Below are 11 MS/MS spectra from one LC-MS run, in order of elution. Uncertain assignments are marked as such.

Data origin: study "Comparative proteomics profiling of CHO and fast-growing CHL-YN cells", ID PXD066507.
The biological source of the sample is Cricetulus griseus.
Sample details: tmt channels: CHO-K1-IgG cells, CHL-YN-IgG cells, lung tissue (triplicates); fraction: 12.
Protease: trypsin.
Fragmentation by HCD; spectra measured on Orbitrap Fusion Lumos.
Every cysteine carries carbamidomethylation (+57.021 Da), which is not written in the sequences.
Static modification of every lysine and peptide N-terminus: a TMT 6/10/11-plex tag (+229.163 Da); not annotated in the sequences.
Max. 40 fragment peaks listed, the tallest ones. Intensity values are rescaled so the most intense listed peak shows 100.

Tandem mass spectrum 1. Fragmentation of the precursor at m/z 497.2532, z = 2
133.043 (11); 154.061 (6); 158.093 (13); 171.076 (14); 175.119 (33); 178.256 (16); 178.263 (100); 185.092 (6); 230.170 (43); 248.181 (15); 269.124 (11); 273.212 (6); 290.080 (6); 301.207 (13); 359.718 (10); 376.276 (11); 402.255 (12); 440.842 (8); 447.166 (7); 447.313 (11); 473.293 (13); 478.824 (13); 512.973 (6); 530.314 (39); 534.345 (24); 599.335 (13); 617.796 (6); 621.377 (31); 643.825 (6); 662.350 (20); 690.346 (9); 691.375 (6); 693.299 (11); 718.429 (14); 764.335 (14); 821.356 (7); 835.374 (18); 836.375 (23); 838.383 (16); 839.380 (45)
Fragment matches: 133.043 imm(C(cam)) | 158.093 y1-NH3 | 175.119 y1 | 230.170 tag ion | 273.212 a1 | 301.207 b1 | 402.255 b2 | 447.166 y3-NH3 | 473.293 b3 | 530.314 b4 | 662.350 a5 | 690.346 b5 | 693.299 y6
Peptide: ATAGCER (85%); something else (15%)
Protein's organism: Cricetulus griseus; Neutral mass: 992.492 Da; Order not shown by the fragments: none

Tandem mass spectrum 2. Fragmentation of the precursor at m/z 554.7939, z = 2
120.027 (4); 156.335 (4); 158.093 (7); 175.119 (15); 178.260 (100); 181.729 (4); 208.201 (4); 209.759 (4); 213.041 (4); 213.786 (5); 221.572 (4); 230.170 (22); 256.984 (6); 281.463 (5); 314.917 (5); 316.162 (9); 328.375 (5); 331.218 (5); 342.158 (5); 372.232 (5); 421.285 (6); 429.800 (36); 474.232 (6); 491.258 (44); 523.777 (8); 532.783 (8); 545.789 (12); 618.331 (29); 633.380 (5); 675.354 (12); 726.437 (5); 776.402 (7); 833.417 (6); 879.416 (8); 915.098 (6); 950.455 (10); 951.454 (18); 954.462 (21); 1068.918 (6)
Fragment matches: 158.093 y1-NH3 | 175.119 y1 | 230.170 tag ion | 316.162 y3-NH3 | 331.218 b1 | 474.232 y5-NH3 | 491.258 y5 | 545.789 precursor-H2O^2 | 618.331 b4 | 675.354 b5 | 776.402 b6 | 833.417 b7
Peptide: TATDGTGTR (90%)
Neutral mass: 1107.573 Da; Order not shown by the fragments: A2-D4

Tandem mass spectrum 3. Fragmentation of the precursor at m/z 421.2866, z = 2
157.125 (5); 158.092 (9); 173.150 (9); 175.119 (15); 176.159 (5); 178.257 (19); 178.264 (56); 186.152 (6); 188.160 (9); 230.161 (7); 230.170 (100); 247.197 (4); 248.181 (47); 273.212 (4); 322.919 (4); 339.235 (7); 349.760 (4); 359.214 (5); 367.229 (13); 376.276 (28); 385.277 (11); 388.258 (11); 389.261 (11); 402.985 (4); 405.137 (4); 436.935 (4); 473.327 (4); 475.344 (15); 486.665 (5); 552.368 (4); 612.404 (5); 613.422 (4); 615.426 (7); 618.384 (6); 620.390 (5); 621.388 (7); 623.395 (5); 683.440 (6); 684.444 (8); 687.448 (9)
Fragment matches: none made
Peptide: unassigned
Neutral mass: 840.559 Da

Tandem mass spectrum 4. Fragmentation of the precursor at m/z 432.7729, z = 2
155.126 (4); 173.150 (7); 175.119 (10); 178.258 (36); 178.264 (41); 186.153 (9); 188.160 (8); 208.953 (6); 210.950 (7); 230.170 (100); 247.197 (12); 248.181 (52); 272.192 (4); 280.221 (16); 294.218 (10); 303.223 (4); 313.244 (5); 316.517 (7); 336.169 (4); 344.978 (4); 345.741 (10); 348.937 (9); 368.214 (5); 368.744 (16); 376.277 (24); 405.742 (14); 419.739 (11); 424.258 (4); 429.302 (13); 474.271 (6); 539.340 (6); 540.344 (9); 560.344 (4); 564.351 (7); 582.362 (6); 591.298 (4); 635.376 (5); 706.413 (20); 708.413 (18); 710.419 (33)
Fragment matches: none made
Peptide: no reliable match
Neutral mass: 863.531 Da

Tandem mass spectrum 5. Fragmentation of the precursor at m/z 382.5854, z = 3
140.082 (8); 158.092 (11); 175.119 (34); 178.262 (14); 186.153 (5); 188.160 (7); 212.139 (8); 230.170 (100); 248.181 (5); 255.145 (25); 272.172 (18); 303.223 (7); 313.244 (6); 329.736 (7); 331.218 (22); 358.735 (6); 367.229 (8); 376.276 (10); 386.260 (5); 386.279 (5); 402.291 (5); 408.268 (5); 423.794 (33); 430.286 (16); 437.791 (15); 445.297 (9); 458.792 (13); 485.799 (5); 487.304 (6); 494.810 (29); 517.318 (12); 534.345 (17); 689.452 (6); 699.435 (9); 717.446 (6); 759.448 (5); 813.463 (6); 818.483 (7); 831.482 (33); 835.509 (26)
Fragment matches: none made
Peptide: unidentified
Neutral mass: 1144.734 Da

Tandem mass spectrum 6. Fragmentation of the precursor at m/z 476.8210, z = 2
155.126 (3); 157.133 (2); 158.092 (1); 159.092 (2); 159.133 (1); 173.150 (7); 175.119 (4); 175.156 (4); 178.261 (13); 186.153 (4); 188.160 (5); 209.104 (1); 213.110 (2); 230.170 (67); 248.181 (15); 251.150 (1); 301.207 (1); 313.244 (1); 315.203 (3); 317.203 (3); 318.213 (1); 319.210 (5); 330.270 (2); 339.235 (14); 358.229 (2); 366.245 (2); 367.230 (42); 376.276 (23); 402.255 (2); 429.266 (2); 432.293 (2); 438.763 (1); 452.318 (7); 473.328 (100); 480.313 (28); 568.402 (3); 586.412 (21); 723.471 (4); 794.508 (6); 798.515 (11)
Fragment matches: none made
Peptide: unassigned
Neutral mass: 951.627 Da

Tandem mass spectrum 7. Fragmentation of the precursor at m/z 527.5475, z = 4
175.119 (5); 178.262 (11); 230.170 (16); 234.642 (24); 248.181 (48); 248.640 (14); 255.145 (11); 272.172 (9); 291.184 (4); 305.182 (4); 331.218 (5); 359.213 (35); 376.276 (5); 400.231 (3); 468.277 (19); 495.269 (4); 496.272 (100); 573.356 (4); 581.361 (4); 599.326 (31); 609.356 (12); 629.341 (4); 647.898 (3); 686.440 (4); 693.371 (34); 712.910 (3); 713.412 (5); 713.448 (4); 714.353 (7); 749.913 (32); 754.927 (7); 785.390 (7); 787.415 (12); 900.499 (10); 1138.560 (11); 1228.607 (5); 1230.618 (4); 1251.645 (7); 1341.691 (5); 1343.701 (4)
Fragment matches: none made
Peptide: no peptide assigned
Neutral mass: 2106.161 Da

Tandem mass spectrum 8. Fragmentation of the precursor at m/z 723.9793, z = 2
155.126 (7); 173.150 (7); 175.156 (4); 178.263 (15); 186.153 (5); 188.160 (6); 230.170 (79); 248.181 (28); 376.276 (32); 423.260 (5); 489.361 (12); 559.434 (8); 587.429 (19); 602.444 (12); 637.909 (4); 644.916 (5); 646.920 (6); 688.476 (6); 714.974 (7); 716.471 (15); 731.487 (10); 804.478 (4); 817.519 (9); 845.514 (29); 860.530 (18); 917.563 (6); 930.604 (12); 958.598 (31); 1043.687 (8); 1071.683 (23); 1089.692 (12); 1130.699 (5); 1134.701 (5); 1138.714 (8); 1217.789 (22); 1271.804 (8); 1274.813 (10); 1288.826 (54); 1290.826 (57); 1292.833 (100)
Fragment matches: none made
Peptide: no confident match
Neutral mass: 1445.944 Da

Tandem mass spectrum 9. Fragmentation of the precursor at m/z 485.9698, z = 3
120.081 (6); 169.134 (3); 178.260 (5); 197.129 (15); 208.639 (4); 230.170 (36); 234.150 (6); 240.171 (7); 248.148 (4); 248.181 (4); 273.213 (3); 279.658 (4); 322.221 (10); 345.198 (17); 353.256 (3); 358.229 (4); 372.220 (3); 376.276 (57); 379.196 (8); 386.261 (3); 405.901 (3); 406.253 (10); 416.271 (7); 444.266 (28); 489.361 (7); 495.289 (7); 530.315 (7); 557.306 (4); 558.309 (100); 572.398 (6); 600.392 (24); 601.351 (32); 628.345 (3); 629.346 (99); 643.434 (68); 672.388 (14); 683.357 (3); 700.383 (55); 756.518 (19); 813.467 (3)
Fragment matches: none made
Peptide: unidentified
Neutral mass: 1454.888 Da

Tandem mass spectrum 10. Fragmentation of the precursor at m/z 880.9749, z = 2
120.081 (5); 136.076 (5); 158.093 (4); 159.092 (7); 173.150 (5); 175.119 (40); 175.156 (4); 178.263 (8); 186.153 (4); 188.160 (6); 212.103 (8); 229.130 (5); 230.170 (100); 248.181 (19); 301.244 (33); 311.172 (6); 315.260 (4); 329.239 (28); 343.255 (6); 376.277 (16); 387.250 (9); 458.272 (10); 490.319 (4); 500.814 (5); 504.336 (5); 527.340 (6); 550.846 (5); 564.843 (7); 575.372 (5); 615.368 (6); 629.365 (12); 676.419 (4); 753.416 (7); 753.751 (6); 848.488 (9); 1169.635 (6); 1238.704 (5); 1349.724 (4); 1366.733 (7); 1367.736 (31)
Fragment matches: none made
Peptide: no peptide assigned
Neutral mass: 1759.935 Da

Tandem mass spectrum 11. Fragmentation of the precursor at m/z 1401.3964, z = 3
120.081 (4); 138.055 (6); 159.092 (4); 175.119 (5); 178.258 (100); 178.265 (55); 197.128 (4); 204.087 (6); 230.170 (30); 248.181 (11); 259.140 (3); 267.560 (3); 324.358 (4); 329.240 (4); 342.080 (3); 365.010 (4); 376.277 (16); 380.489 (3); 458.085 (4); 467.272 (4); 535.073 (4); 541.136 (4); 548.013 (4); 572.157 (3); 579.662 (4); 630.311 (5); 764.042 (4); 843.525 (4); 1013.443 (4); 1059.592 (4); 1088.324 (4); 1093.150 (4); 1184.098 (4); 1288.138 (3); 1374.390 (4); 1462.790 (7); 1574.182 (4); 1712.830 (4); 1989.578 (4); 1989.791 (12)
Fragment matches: none made
Peptide: no peptide assigned
Neutral mass: 4201.167 Da